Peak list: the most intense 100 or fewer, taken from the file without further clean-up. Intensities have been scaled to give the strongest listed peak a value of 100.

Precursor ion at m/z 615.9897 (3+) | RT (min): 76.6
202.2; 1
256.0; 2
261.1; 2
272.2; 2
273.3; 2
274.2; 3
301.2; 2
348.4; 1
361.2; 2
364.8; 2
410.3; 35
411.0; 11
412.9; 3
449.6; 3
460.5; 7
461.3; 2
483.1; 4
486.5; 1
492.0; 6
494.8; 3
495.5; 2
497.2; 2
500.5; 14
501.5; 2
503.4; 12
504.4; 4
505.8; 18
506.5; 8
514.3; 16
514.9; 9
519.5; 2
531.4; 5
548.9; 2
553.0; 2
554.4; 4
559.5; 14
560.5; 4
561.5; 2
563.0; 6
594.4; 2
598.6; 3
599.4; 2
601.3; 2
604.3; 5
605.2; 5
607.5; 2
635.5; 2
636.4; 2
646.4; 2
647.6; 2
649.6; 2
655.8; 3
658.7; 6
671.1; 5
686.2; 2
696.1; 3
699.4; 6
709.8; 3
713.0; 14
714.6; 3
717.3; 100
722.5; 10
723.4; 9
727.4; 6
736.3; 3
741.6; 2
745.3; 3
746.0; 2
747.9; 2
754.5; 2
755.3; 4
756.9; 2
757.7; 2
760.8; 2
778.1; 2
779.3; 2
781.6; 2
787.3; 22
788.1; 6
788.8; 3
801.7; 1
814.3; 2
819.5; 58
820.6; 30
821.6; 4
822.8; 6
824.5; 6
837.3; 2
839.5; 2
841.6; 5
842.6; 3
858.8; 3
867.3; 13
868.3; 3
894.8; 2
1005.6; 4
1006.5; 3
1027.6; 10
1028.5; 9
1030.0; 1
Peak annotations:
* 819.5 = y(6)
* 410.3 = y(6)(2+)
* 820.6 = y(6) M+1
* 787.3 = y(12)(2+)
* 514.3 = b(8)(2+) or b(4)-17
* 559.5 = y(4)
* 867.3 = y(13)(2+)
* 503.4 = y(7)(2+)
* 1027.6 = b(8)
* 722.5 = y(5)
* 563.0 = b(9)(2+)
* 727.4 = b(6)
* 531.4 = b(4)
* 1005.6 = y(7)
* 274.2 = b(2)
* 361.2 = y(2)
Ranking:
- LC(cam)KEPVNWPYVVWR | 99%
Modifications: carbamidomethylation on C2
Molecular formula: C88H128N22O20S
Calculated mass: 1844.9396 Da
Intensity explained: 38%
Bond coverage: 9 of 13
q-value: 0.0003

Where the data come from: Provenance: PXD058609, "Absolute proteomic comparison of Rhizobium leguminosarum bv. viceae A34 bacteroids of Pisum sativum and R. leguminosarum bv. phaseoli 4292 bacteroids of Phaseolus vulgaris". Conditions of this sample: material: root nodule bacteroids. The proteins underwent trypsin digestion. The spectra come from LTQ Orbitrap, and fragmentation was by CID. Fragment m/z values are accurate only to about 0.5.